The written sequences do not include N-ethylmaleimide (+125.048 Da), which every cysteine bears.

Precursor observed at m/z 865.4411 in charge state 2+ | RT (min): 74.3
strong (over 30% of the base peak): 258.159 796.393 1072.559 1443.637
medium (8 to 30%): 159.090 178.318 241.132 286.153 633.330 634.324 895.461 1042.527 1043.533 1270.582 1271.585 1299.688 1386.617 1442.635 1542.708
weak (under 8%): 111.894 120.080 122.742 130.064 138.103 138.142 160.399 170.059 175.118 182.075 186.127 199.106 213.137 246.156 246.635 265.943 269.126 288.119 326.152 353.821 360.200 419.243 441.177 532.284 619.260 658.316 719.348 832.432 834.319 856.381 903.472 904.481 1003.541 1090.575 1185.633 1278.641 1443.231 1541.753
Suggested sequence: TPTMNLPIVESVSDAR
Estimated probability: 90%
Other contenders: none
Molecular formula: C73H124N20O26S; Precursor error: -2.3 ppm; Share of listed intensity explained: 15%; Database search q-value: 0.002
Peaks accounted for:
175.12 y1
199.11 b2
246.16 y2
634.32 y6
658.32 b6
1072.56 y10
1185.63 y11
1299.69 y12
Another precursor seems to contribute: WVGDCFVYTTAANR (2+), giving b2 286.15, y3 360.20, y5 532.28, y6 633.33, y7 796.39, y8 895.46, y9 1042.53, y10 1270.58, y12 1442.64

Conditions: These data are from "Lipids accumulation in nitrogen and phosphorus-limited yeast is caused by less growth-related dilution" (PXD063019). The study covers Yarrowia lipolytica and Rhodotorula toruloides. Sample conditions: strain: IFO0880; material: cells; method: label-free data-dependent acquisition, Orbitrap Fusion Lumos. The proteins had been digested by trypsin. Fragmentation mode: HCD.